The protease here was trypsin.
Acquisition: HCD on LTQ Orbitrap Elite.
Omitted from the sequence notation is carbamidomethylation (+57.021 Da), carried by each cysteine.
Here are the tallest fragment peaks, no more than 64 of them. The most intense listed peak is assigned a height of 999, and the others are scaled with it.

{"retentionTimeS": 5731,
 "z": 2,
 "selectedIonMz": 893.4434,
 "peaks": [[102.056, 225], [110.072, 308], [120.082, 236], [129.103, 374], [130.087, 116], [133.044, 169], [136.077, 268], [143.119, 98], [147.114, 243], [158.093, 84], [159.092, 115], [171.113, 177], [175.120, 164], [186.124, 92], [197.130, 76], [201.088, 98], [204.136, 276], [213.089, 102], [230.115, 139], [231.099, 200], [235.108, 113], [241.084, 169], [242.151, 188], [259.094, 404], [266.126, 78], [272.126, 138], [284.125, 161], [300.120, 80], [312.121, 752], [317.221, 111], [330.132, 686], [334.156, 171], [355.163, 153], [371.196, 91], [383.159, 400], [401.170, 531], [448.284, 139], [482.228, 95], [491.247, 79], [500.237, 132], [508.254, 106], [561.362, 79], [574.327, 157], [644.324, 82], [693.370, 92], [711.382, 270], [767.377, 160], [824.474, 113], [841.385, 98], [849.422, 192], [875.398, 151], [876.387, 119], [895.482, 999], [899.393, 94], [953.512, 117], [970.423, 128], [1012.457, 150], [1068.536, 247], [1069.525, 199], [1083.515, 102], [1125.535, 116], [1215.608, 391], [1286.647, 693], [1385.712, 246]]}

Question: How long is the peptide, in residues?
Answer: 16 residues long.

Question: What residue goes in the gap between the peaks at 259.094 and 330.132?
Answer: It works out to 71.038, which fits alanine (A) (residue mass 71.037).

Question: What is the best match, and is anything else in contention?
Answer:
* EEAAVAFDELHQELGK, 99%

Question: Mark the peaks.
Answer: 102.056 is a1, 110.072 is imm. H, 120.082 is imm. F, 129.103 is y1-H2O, 130.087 is y1-NH3, 143.119 is internal-AV-CO, 147.114 is y1, 171.113 is internal-AV, 186.124 is y2-H2O, 201.088 is internal-EA, 204.136 is y2, 231.099 is a2, 241.084 is b2-H2O, 242.151 is internal-AAV, 259.094 is b2, 266.126 is internal-HQ, 272.126 is internal-EAA, 312.121 is b3-H2O, 317.221 is y3, 330.132 is b3, 371.196 is internal-QEL, 383.159 is b4-H2O, 401.170 is b4, 482.228 is b5-H2O, 500.237 is b5, 508.254 is internal-ELHQ, 574.327 is y5, 711.382 is y6, 824.474 is y7, 953.512 is y8, 1068.536 is y9, 1215.608 is y10, 1286.647 is y11, 1385.712 is y12

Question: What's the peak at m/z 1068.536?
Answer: m/z 1068.536 is due to y9, that is, the last 9 residues (DELHQELGK), charge 1+.

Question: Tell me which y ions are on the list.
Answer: y1, y2, y3, y5, y6, y7, y8, y9, y10, y11 and y12.

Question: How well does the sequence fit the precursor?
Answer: The calculated m/z comes out at 893.4363, for an error of +7.9 ppm.

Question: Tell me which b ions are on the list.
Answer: b2, b3, b4 and b5.